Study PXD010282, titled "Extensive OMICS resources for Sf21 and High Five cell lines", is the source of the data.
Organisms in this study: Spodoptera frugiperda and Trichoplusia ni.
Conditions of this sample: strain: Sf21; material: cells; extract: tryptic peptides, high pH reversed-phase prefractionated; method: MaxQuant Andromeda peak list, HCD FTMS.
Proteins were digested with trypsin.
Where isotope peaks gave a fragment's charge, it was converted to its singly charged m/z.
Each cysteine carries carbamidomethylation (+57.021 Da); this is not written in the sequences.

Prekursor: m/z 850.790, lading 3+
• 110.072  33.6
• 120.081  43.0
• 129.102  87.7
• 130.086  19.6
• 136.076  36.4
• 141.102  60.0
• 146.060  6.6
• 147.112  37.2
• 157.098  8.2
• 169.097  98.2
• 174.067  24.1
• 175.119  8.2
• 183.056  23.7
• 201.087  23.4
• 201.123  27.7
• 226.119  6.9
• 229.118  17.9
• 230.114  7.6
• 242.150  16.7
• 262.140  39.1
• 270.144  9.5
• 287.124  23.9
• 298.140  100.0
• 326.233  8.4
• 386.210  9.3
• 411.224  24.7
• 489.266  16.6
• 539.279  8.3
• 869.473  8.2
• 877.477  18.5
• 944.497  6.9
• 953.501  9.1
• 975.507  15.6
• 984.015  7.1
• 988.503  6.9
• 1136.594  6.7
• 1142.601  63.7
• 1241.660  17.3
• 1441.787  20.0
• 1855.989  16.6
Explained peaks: 147.11 = y1 +K, 262.14 = y2 +D, 489.27 = y4 +NI, 877.48 = y7 +FLQ, 1142.60 = y9 +HQ, 1241.66 = y10 +V, 1441.79 = y12 +SI, 1855.99 = y16, 157.10 = b2 +GV, 130.09 = y1-NH3, 988.50 = y8-NH3, 984.02 = y17-NH3^2, 1136.59 = b21-NH3^2, 129.10 = a2, 141.10 = internal PA-CO, 169.10 = internal PA, 201.09 = internal AE, 201.12 = internal IS, 229.12 = internal ID, 230.11 = internal QT, 242.15 = internal LQ, 298.14 = internal PAE, 411.22 = internal PAEL, 539.28 = internal PAELQ, 110.07 = immonium H, 120.08 = immonium F
ID: GVPAELQTEAISIVHQFLQNIDK - 80% / GVPTEIQAEAISLVHQFLQNIDK - 10%
The evidence is split between these peptides.
Precursor neutral mass: 2549.348 Da